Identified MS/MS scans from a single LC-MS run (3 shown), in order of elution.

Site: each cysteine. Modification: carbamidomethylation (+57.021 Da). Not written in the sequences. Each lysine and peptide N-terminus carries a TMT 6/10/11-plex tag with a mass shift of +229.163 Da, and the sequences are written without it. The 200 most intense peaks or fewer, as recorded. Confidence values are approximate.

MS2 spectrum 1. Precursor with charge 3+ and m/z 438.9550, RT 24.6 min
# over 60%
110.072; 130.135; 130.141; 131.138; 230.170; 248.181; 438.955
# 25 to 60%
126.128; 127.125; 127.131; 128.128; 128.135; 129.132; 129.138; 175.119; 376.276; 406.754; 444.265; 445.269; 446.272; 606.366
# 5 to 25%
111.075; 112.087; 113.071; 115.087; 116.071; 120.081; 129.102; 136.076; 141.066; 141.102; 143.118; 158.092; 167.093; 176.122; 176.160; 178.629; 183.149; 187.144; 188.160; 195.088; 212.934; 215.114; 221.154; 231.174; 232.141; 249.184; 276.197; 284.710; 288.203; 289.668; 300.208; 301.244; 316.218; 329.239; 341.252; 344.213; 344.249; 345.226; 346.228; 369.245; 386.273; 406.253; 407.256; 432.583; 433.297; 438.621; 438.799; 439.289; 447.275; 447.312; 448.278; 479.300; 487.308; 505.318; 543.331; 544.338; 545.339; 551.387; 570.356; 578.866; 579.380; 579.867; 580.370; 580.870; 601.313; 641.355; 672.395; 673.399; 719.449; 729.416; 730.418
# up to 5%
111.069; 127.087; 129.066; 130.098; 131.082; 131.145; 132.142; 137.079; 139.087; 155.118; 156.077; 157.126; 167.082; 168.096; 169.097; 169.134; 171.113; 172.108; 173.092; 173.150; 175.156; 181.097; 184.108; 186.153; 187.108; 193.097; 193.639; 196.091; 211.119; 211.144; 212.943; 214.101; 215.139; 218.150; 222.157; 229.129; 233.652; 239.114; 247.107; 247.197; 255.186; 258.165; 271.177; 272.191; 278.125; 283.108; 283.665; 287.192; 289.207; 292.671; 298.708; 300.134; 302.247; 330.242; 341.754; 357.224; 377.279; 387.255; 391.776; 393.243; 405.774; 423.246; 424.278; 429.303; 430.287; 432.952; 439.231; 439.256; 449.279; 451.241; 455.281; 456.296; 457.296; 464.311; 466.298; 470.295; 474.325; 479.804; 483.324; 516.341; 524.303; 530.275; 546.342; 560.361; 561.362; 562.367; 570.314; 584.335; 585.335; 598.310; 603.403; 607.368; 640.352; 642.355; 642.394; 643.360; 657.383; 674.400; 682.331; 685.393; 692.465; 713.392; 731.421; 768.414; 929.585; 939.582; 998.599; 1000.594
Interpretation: RPIITEK, high
Modified residues: only the fixed ones
Elemental formula: C54[13C]8H109N13[15N]2O15
Peak annotations:
438.955	prec+++
230.170	tag ion
130.135	reporter
131.138	reporter
130.141	reporter
128.135	reporter
129.138	reporter
129.132	reporter
128.128	reporter
127.131	reporter
127.125	reporter
126.128	reporter
376.276	y1+
606.366	y3+
439.289	prec+++ 13C
579.380	b3-NH3+
505.318	y2+
112.087	immonium R-NH3
487.308	y2-H2O+
231.174	tag ion 13C
719.449	y4+
386.273	b1+
298.708	b3++
692.465	b4-NH3+
929.585	y6+
193.639	b1++
131.145	reporter
377.279	y1+ 13C
483.324	b2+
470.295	b6++
939.582	b6+
466.298	b2-NH3+
456.296	y6-H2O++
233.652	b2-NH3++
607.368	y3+ 13C
432.952	prec-H2O+++
132.142	reporter 13C
405.774	b5++
Probable co-eluting peptide: VDVQGHTIGR (3+, m/z 437.58): y1+ 175.119, y2+ 232.141, y3+ 345.226, b2+ 444.265, y4+ 446.272, b3+ 543.331, y6+ 640.352, y7+ 768.414

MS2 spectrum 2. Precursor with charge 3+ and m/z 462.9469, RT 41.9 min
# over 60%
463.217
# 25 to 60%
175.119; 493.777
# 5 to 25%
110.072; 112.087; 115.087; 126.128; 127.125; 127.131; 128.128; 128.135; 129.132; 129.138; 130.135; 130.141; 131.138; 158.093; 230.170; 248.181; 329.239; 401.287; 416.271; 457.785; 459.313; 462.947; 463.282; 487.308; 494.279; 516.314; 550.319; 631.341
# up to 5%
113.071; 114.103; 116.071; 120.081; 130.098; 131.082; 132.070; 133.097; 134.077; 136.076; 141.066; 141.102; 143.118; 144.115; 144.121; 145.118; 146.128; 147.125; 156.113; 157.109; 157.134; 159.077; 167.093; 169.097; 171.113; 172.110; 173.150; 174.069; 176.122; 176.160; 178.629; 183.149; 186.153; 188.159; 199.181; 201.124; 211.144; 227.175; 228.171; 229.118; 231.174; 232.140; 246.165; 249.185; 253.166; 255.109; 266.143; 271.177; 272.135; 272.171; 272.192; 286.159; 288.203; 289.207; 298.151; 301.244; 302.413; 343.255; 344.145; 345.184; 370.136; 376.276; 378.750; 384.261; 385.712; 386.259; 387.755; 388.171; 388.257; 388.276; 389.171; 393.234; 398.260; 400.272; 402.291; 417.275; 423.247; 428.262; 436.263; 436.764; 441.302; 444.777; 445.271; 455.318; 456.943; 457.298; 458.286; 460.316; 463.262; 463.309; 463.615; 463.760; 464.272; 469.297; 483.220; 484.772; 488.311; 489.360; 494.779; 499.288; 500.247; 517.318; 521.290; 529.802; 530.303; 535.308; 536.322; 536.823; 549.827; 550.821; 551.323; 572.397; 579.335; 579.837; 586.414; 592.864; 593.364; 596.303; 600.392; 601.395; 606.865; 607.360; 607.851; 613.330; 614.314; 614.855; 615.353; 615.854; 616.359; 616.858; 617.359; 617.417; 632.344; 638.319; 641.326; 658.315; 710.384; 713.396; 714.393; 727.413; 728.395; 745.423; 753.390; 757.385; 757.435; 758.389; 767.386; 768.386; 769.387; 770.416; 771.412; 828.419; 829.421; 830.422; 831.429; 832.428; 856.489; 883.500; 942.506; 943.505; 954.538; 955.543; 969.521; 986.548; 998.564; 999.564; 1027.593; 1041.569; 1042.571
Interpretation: VSAIRDDLIR, very high
Modified residues: only the fixed ones
Elemental formula: C57[13C]4H108N17[15N]O18
Peak annotations:
493.777	b7++
175.119	y1+
462.947	prec+++
487.308	b3+
130.135	reporter
130.141	reporter
129.132	reporter
494.279	b7++ 13C
128.135	reporter
230.170	tag ion
129.138	reporter
401.287	y3+
463.282	prec+++ 13C
127.125	reporter
127.131	reporter
416.271	b2+
128.128	reporter
126.128	reporter
131.138	reporter
158.093	y1-NH3+
516.314	y4+
631.341	y5+
550.319	b8++
112.087	immonium R-NH3
459.313	a3+
329.239	b1+
288.203	y2+
600.392	b4+
463.615	prec+++ 13C2
1041.569	y9-NH3+
770.416	y6-NH3+
271.177	y2-NH3+
436.263	b6++
488.311	b3+ 13C
529.802	y9++
199.181	int(LI-CO)
398.260	b2-H2O+
550.821	b8++ 13C
402.291	y3+ 13C
469.297	b3-H2O+
301.244	a1+
517.318	y4+ 13C
632.344	y5+ 13C
530.303	y9++ 13C
1042.571	y9-NH3+ 13C
176.122	y1+ 13C
378.750	b5++
883.500	y7-NH3+
494.779	b7++ 13C2
231.174	tag ion 13C
344.145	int(DDL)
606.865	b9++
436.764	b6++ 13C
417.275	b2+ 13C
227.175	int(LI)
385.712	y6-NH3++
157.109	y1-H2O+
456.943	prec-H2O+++
131.082	int(SA-CO)
613.330	y5-H2O+
954.538	y8-NH3+
428.262	int(SAIR)
229.118	int(DL)
460.316	a3+ 13C
499.288	y4-NH3+
969.521	b7-NH3+
484.772	b7-H2O++
201.124	int(DL-CO)
384.261	y3-NH3+
986.548	b7+
159.077	int(SA)
601.395	b4+ 13C
614.314	y5-NH3+
500.247	int(IRDD)
388.276	a2+
141.066	int(SA-H2O)
572.397	a4+
272.135	int(RD)
955.543	y8-NH3+ 13C
289.207	y2+ 13C
551.323	b8++ 13C2
521.290	y9-NH3++

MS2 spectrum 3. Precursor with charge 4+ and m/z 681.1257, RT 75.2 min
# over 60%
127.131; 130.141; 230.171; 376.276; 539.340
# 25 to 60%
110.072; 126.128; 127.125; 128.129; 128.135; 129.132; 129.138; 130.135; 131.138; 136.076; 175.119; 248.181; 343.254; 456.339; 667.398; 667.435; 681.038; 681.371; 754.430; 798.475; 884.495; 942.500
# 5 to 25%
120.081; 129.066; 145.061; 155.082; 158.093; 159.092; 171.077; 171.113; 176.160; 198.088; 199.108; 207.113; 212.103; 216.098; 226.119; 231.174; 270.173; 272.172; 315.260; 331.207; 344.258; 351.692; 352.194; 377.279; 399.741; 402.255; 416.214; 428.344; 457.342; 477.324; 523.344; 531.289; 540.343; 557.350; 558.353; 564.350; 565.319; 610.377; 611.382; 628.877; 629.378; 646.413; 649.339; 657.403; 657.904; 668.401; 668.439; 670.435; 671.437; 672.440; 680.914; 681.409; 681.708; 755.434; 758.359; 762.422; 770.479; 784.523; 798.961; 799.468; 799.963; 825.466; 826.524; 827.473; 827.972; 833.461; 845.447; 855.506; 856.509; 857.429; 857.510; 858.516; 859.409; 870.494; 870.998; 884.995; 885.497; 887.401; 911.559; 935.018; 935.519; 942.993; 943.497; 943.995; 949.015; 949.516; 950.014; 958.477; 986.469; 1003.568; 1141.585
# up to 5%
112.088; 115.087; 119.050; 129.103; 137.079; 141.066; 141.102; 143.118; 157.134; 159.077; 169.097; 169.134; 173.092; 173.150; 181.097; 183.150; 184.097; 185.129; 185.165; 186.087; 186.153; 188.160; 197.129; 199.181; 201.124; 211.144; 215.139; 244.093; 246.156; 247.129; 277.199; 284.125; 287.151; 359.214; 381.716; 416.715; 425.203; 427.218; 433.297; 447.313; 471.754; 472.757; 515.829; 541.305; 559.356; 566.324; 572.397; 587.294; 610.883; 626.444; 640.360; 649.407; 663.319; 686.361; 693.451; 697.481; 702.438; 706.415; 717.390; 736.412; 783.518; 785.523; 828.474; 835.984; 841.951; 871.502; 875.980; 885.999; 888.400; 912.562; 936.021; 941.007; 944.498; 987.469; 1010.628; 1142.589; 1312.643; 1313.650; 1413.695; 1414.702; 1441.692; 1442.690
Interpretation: IIPNMLVFRPADGNEASGAYK, very high
Modified residues: only the fixed ones
Elemental formula: C117[13C]8H199N29[15N]2O34S
Peak annotations:
376.276	y1+
539.340	y2+
230.171	tag ion
130.141	reporter
127.131	reporter
456.339	b2+
128.129	reporter
131.138	reporter
667.435	b4+
343.254	b1+
136.076	immonium Y
130.135	reporter
128.135	reporter
129.138	reporter
129.132	reporter
754.430	y5+
798.475	b5+
127.125	reporter
667.398	y4+
126.128	reporter
884.495	b14++
884.995	b14++ 13C
610.377	y3+
799.468	b12++ 13C
120.081	immonium F
315.260	a1+
798.961	b12++
540.343	y2+ 13C
668.439	b4+ 13C
949.015	b15++
949.516	b15++ 13C
216.098	int(ASG)
755.434	y5+ 13C
145.061	int(SG)
377.279	y1+ 13C
457.342	b2+ 13C
657.403	b9++
668.401	y4+ 13C
827.473	b13++
885.497	b14++ 13C2
911.559	b6+
212.103	int(PN)
827.972	b13++ 13C
657.904	b9++ 13C
611.382	y3+ 13C
231.174	tag ion 13C
770.479	a5+
270.173	y2++
799.963	b12++ 13C2
129.066	int(GA)
428.344	a2+
344.258	b1+ 13C
198.088	int(ASG-H2O)
825.466	y6+
950.014	b15++ 13C2
183.150	int(IP-CO)
141.102	int(PA-CO)
112.088	immonium R-NH3
169.097	int(PA)
137.079	immonium Y 13C
159.077	int(AS)
141.066	int(AS-H2O)
912.562	b6+ 13C
885.999	b14++ 13C3
244.093	int(NE)
211.144	int(IP)
828.474	b13++ 13C2
1010.628	b7+
875.980	b14-NH3++
284.125	int(PAD)

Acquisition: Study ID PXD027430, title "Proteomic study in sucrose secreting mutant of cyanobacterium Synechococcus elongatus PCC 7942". Species: Synechococcus elongatus PCC 7942 = FACHB-805. Proteomic analysis of a Synechococcus elongatus PCC 7942 strain engineered for inducible sucrose secretion, to see how sucrose export changes the proteome. Samples were TMT-labelled and pooled, so the single run holds several conditions mixed together. Sample conditions: strain: PCC 7942. Digestion protease: trypsin. Measurements were performed with Q Exactive HF as the instrument.